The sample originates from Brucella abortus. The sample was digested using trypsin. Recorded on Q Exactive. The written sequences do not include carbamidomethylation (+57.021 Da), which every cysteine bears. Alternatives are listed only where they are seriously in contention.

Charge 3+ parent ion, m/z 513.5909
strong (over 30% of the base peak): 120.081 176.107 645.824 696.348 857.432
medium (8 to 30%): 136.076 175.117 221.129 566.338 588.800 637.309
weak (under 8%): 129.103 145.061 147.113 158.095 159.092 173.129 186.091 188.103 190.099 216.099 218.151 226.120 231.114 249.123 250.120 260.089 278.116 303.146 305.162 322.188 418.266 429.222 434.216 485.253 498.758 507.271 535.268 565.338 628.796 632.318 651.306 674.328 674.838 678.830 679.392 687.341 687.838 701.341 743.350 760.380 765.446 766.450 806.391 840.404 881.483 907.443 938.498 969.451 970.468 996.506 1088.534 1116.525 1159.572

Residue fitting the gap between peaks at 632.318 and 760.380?
The interval measures 128.062 and matches glutamine (Q), residue mass 128.059.

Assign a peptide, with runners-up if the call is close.
1) FTNYRPQFYFR (very strong, 99%)

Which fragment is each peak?
120.081: Imm-F, 136.076: Imm-Y, 158.095: y1-NH3, 175.117: y1, 188.103: int TN-CO, 216.099: int TN, 221.129: a2, 226.120: int PQ, 231.114: b2-H2O, 249.123: b2, 250.120: int NY-CO, 278.116: int NY, 305.162: y2-NH3, 322.188: y2, 429.222: y6^2+, 434.216: int NYR, 485.253: y3, 498.758: y7-NH3^2+, 507.271: y7^2+, 588.800: y8^2+, 632.318: y4, 637.309: y9-NH3^2+, 645.824: y9^2+, 687.341: y10-H2O^2+, 687.838: y10-NH3^2+, 696.348: y10^2+, 743.350: y5-NH3, 760.380: y5, 840.404: y6-NH3, 857.432: y6, 907.443: b7, 996.506: y7-NH3, 1159.572: y8-NH3

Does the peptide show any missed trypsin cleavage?
It has none.

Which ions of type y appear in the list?
y1, y2, y3, y4, y5, y6, y7, y8, y9 and y10.

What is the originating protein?
Elongation factor Tu (tuf1, Q2YM08), residues 321 to 331.